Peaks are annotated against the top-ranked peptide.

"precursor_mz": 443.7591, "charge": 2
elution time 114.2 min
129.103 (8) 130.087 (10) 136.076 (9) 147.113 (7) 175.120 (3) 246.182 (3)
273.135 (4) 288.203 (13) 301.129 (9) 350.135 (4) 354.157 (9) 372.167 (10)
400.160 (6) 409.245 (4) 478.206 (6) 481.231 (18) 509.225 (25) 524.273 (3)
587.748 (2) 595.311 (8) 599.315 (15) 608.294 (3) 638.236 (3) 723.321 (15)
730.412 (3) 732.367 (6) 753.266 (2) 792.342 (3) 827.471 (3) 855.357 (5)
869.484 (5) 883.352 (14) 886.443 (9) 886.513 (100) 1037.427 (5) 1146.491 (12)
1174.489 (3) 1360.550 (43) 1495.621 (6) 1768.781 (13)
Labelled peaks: 175.12 = y1, 288.20 = y2, 599.32 = b5, 730.41 = y6, 886.51 = precursor
Suggested sequence: REALELR [0.85]
Precursor mass error: +0.5 ppm
Bond coverage: 3 of 6
From protein: Enolase (eno, P48285)
Protein's organism: Helicobacter pylori
Neutral mass: 885.504 Da
Stretches of unproven order: E2-E5

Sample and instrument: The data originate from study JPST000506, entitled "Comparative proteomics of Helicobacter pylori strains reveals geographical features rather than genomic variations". The sample: organism: Helicobacter pylori. Digested with trypsin.